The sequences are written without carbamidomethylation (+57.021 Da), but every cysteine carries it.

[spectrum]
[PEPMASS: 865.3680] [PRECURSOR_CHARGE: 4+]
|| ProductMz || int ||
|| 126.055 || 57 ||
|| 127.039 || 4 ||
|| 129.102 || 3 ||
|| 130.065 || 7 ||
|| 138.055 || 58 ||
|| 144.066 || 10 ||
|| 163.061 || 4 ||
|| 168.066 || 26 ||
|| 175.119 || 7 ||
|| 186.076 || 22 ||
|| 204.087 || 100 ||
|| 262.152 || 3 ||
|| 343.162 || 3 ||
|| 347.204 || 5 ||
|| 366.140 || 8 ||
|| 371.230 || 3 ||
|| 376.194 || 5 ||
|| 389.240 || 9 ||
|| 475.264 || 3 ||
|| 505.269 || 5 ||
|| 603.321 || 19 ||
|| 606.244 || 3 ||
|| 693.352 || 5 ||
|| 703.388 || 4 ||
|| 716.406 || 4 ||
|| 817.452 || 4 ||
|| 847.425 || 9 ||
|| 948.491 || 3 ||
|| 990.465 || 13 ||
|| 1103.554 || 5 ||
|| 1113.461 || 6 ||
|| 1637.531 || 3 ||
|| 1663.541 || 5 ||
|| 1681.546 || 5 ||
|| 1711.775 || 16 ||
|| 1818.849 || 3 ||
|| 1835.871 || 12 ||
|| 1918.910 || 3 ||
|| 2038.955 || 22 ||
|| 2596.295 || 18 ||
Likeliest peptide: WTNDLGSN(HexNAc4Hex5)MTIGAVNSR (confidence 0.90)
Modified residues: an N-glycan of composition HexNAc4Hex5 on N8 | Monoisotopic mass: 3457.4448 Da | Matched intensity: 61% | Cleavages seen: 8 of 16 | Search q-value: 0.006 | Source protein: Avidin (AVD, P02701) | Position in protein: 34-50 | Measured neutral mass: 3457.443 Da | Residues whose order the peaks leave open: W1-N8, G12-A13
Fragment assignments: y1 175.119, y2 262.152, y3 376.194, y4 475.264, y6 603.321, y7 716.406, y8 817.452, y9 948.491, ox HexNAc fragment 138.055, ox HexNAc fragment 144.066, ox HexNAc-2H2O 168.066, ox HexNAc-H2O 186.076, ox HexNAc 204.087, ox HexHexNAc 366.140, Y0 1835.871, Y1 2038.955, internal NDL 343.162

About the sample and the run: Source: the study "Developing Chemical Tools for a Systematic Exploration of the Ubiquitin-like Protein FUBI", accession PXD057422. The sample is from Homo sapiens. Experimental condition: strain: HEK293T; material: cell lysate pulldown; extract: neutravidin affinity pulldown. Digestion: trypsin. Run on Orbitrap Exploris 480. Peaks come from MaxQuant's processed lists, in which most multiply charged fragments are given as 1+.